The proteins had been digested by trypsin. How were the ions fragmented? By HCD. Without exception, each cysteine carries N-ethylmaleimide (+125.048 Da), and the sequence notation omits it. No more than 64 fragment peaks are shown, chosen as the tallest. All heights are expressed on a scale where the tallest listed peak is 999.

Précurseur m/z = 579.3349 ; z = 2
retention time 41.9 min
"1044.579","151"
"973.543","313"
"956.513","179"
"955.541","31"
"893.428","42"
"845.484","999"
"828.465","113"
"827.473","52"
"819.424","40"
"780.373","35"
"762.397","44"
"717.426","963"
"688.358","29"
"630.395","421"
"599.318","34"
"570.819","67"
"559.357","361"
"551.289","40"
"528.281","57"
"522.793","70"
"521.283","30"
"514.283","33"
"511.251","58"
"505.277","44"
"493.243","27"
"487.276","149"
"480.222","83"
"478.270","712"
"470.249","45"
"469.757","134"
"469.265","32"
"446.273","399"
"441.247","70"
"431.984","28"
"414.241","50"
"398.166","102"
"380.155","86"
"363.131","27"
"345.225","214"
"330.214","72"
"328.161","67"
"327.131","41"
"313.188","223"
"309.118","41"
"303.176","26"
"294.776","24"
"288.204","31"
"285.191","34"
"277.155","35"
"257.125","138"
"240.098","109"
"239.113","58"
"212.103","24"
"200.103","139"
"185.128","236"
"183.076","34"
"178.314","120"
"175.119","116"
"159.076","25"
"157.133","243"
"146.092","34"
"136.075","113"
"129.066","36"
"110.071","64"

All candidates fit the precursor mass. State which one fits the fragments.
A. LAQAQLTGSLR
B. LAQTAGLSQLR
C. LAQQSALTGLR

LAQQSALTGLR (C). Matches (b and y ions) = 9 for A, 10 for B and 17 for C.

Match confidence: 99%
Peaks accounted for: 845.48 (y8) | 717.43 (y7) | 478.27 (y9-H2O++) | 630.40 (y6) | 446.27 (y4) | 559.36 (y5) | 973.54 (y9) | 157.13 (a2) | 185.13 (b2) | 313.19 (b3) | 345.23 (y3) | 956.51 (y9-NH3) | 1044.58 (y10) | 487.28 (y9++) | 200.10 (internal AQ) | 257.13 (internal QQ) | 175.12 (y1) | 828.47 (y8-NH3) | 441.25 (b4) | 522.79 (y10++) | 328.16 (internal AQQ) | 570.82 (parent-NH3++) | 511.25 (b5-NH3) | 528.28 (b5) | 827.47 (y8-H2O) | 414.24 (y8-H2O++) | 285.19 (a3) | 599.32 (b6) | 514.28 (y10-NH3++) | 955.54 (y9-H2O) | 288.20 (y2) | 159.08 (internal SA)